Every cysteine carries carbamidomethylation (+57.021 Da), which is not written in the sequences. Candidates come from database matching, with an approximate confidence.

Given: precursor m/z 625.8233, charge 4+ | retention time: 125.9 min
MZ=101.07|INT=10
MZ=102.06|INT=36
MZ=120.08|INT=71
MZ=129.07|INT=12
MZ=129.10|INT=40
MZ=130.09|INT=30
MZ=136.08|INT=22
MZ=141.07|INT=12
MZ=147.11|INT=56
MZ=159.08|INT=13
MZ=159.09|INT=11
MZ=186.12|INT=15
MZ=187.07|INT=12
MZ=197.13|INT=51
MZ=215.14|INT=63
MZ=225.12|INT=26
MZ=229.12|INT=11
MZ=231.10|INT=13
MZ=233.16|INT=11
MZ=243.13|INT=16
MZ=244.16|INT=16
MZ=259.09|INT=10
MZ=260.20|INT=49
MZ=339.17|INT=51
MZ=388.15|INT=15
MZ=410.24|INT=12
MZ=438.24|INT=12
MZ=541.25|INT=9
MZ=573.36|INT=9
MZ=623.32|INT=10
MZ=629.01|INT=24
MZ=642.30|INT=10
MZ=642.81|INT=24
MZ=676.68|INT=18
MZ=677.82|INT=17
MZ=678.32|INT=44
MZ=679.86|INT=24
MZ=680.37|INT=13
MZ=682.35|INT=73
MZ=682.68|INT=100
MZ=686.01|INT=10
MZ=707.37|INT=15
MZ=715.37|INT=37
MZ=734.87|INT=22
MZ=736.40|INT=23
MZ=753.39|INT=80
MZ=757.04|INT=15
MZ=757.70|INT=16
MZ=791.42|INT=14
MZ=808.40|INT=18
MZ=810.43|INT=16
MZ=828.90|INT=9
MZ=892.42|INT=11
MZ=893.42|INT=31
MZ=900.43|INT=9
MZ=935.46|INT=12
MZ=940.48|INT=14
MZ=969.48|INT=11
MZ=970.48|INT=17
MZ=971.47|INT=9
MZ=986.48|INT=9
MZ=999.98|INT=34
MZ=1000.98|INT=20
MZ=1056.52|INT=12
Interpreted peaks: 682.68: y(16)+++ M+1, 753.39: y(18)+++, 682.35: y(16)+++, 215.14: a(2), 147.11: y(1), 339.17: b(3)-H2O, 260.20: y(2), 129.10: y(1)-H2O, 715.37: y(17)+++, 102.06: a(1), 130.09: y(1)-NH3, 225.12: b(2)-H2O, 629.01: y(15)+++, 679.86: y(11)++, 736.40: y(12)++, 243.13: b(2), 791.42: y(13)-H2O++, 231.10: int. EE-CO, 438.24: b(4)-H2O, 1056.52: b(17)++, 259.09: int. EE, 101.07: immonium Q, 623.32: y(10)++, 573.36: y(5)
Potential peptides:
  ELNVCREQLLEREEEIAELK	99%
Modified residues: only the fixed ones
Theoretical neutral mass: 2499.2639 Da
Mass error: +0.1 ppm
Share of listed intensity explained: 53%
Bond coverage: 11 of 19
Protein: Liprin-alpha-1 (PPFIA1, Q13136)
Position in protein: 96-115
Precursor neutral mass: 2499.264 Da

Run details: Sampled organism(s): Homo sapiens. Sample conditions: method: Q Exactive, LC-MS/MS. The proteins were cleaved with trypsin. For these spectra the fragmentation method was HCD.